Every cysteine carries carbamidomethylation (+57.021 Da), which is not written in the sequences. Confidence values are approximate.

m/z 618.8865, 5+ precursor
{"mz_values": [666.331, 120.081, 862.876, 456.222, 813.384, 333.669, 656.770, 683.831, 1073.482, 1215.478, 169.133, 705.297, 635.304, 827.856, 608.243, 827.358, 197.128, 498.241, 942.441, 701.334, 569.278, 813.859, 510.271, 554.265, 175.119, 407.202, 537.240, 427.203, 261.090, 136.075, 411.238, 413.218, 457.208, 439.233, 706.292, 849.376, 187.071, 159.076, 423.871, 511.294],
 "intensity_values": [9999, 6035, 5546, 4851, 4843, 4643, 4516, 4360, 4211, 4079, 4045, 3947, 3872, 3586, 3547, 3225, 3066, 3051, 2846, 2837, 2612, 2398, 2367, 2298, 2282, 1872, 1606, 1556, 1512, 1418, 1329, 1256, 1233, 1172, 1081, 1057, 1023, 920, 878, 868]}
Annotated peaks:
- 175.119: y1
- 427.203: y3
- 498.241: y4
- 569.278: y5
- 666.331: y6
- 333.669: y6^2+
- 407.202: y7^2+
- 942.441: y8
- 1073.482: y9
- 537.240: y9^2+
- 635.304: y11^2+
- 423.871: y11^3+
- 683.831: y12^2+
- 456.222: y12^3+
- 187.071: b2
- 1215.478: b10
- 608.243: b10^2+
- 656.770: b11^2+
- 705.297: b12^2+
- 827.358: b14^2+
- 862.876: b15^2+
- 159.076: a2
- 169.133: internal PV-CO
- 197.128: internal PV
- 261.090: internal ME
- 413.218: internal PPFA
- 439.233: internal PPPF
- 457.208: internal PVME
- 510.271: internal PPPFA
- 554.265: internal PPVME
- 701.334: internal PPVMEF
- 120.081: imm(F)
- 136.075: imm(Y)
- 827.856: b14^2+ isotope
Call: GEFYSENHHNPPPFAPPVMEFPAAHDR (99%)
Calculated monoisotopic mass: 3089.3879 Da
From protein: Bactericidal permeability-increasing protein (BPI, P17213)
Protein positions: 257-283
Protein's organism: Homo sapiens
Precursor neutral mass: 3089.396 Da

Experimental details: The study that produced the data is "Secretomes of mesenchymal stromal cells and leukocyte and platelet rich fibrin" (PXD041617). This sample is of Homo sapiens origin. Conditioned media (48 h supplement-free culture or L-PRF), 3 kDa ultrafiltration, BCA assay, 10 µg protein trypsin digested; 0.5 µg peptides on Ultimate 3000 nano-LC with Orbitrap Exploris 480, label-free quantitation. Proteolysis: trypsin. The technique used to fragment the peptides was HCD.